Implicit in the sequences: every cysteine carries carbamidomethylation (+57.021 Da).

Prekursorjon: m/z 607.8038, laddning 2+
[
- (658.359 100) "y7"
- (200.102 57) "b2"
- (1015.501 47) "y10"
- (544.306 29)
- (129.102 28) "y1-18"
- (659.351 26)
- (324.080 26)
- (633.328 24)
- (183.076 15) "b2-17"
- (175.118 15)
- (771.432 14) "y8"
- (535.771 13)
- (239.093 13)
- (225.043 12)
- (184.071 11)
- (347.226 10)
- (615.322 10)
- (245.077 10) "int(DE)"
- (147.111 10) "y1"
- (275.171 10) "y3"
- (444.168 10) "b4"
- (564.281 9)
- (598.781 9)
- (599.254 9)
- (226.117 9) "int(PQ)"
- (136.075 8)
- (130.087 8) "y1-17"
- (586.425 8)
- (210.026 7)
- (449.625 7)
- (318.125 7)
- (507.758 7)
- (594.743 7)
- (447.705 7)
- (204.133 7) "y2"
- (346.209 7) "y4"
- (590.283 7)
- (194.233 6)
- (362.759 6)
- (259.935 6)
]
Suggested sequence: AQDELPQSAAGK [0.99]
PTMs: none; Molecular formula: C50H83N15O20; Theoretical neutral mass: 1213.5939 Da; Precursor error: -0.7 ppm; Share of listed intensity explained: 53%; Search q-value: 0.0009; Source protein: Stage IV sporulation protein A (spoIVA, P35149); Residues: 55-66; Protein's organism: Bacillus subtilis; Measured neutral mass: 1213.593 Da; Residues whose order the peaks leave open: A1-Q2, D3-E4, P6-S8

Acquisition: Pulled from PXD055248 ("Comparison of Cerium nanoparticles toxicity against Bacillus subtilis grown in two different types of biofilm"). The sample derives from Bacillus subtilis. The sample: strain: NCIB3610. Digestion enzyme: trypsin. MS/MS acquired on Q Exactive.